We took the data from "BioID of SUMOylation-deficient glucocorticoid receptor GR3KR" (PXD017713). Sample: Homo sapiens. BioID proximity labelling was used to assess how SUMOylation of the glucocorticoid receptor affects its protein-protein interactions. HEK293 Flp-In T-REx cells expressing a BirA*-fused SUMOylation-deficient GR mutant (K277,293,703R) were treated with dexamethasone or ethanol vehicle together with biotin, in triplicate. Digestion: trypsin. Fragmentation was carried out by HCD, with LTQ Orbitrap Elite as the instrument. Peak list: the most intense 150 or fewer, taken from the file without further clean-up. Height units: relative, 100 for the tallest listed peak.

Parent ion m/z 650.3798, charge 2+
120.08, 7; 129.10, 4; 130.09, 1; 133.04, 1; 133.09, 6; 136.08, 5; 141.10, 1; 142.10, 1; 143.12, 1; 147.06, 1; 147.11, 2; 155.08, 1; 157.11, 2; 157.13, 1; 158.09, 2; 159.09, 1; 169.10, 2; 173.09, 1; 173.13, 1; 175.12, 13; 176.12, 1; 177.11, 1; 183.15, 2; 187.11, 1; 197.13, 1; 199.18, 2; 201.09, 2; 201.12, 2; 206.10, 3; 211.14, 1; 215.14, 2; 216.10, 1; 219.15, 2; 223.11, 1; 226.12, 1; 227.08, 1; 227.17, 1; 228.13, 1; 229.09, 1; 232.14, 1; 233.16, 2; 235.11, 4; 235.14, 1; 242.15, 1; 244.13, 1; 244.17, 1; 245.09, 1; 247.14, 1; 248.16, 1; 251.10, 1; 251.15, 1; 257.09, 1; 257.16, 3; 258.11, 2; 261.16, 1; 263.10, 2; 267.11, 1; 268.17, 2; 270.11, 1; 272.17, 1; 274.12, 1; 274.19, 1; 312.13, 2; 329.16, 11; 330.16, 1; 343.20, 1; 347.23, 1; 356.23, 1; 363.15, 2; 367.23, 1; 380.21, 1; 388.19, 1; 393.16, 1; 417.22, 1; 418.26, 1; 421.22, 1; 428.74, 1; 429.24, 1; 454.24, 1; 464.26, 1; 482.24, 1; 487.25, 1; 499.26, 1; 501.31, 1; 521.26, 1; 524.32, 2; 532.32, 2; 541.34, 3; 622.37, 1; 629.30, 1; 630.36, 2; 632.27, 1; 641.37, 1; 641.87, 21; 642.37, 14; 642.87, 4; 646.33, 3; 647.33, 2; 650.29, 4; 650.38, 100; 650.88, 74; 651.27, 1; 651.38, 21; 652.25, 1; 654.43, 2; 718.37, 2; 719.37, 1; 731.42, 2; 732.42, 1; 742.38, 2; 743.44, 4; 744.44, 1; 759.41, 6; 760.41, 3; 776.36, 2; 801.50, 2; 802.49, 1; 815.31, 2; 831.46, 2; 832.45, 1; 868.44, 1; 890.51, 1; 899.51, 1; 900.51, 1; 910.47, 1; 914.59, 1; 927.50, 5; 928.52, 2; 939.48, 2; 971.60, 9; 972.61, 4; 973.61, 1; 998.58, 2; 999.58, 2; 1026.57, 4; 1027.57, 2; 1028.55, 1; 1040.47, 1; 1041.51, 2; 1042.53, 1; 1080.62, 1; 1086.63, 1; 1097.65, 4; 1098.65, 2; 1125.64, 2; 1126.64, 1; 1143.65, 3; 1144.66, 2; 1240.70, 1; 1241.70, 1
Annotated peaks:
m/z 120.08: Imm-F
m/z 141.10: int PA-CO
m/z 157.11: y(1)-H2O
m/z 158.09: y(1)-NH3
m/z 169.10: int PA
m/z 175.12: y(1)
m/z 176.12: y(1) isotope
m/z 183.15: int LP-CO
m/z 211.14: int LP
m/z 233.16: int LF-CO
m/z 257.16: y(2)-NH3
m/z 261.16: int LF
m/z 268.17: int PAV
m/z 274.19: y(2)
m/z 312.13: b(3)-NH3
m/z 329.16: b(3)
m/z 330.16: b(3) isotope
m/z 356.23: y(3)-NH3
m/z 367.23: int PAVV
m/z 380.21: b(7)^2
m/z 428.74: b(8)^2
m/z 429.24: b(8)^2 isotope
m/z 464.26: b(9)^2
m/z 482.24: b(5)-NH3
m/z 499.26: b(5)
m/z 524.32: y(5)-NH3
m/z 541.34: y(5)
m/z 629.30: b(6)-NH3
m/z 641.37: prec-H2O^2
m/z 641.87: prec-NH3^2
m/z 642.37: prec-NH3^2 isotope
m/z 642.87: prec-NH3^2 2nd isotope
m/z 646.33: b(6)
m/z 647.33: b(6) isotope
m/z 650.38: prec^2
m/z 650.88: prec^2 isotope
m/z 651.38: prec^2 2nd isotope
m/z 654.43: y(6)
m/z 731.42: a(7)
m/z 732.42: a(7) isotope
m/z 742.38: b(7)-NH3
m/z 759.41: b(7)
m/z 760.41: b(7) isotope
m/z 801.50: y(7)
m/z 899.51: a(9)
m/z 900.51: a(9) isotope
m/z 910.47: b(9)-NH3
m/z 914.59: y(8)
m/z 927.50: b(9)
m/z 971.60: y(9)
m/z 972.61: y(9) isotope
m/z 973.61: y(9) 2nd isotope
m/z 998.58: a(10)
m/z 999.58: a(10) isotope
m/z 1026.57: b(10)
m/z 1027.57: b(10) isotope
m/z 1086.63: y(10)
m/z 1097.65: a(11)
m/z 1098.65: a(11) isotope
m/z 1125.64: b(11)
m/z 1126.64: b(11) isotope
m/z 1143.65: y(11)
m/z 1144.66: y(11) isotope
Matches:
1. RGDGLFLPAVVR (almost certain)
Modified residues: none
Elemental formula: C59H98N18O15
Monoisotopic mass: 1298.7459 Da
Error: -0.7 ppm
Bond coverage: 11 of 11
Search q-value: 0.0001
Protein match: Protein capicua homolog (CIC, Q96RK0)
Observed mass: 1298.745 Da
Order not shown by the fragments: none